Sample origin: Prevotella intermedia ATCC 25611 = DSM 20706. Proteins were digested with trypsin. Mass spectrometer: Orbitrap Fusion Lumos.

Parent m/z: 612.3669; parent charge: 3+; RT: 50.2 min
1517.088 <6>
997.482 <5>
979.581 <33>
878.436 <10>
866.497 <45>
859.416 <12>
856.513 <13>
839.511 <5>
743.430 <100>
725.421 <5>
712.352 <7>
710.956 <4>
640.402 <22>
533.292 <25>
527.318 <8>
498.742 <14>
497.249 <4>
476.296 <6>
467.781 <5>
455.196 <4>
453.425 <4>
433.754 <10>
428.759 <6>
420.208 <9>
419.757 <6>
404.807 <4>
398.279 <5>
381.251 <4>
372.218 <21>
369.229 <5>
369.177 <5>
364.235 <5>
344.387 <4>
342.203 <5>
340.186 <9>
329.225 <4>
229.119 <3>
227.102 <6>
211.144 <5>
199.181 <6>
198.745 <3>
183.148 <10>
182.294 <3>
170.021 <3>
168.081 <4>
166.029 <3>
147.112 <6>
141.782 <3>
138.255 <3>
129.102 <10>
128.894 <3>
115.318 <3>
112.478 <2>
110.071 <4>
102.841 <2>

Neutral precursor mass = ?
First m/z − 1.00728, then × 3: 1834.079 Da.

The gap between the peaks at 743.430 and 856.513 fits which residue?
The distance between the peaks is 113.083, which fits the residue mass of leucine or isoleucine (L/I), 113.084.

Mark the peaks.
147.112: y(1)
420.208: y(4)
533.292: y(5)
743.430: y(7)
372.218: y(7)^2
856.513: y(8)
428.759: y(8)^2
398.279: b(4)
527.318: b(5)
640.402: b(6)
369.229: b(7)^2
866.497: b(8)
433.754: b(8)^2
979.581: b(9)
129.102: y(1)-H2O
725.421: y(7)-H2O
419.757: y(8)-H2O^2
476.296: y(9)-H2O^2
381.251: b(4)-NH3
183.148: internal LP-CO
211.144: internal LP
227.102: internal PE
229.119: internal VE
340.186: internal ELP
342.203: internal VEL

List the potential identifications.
1. IGKVELPEILPILGSEK - almost certain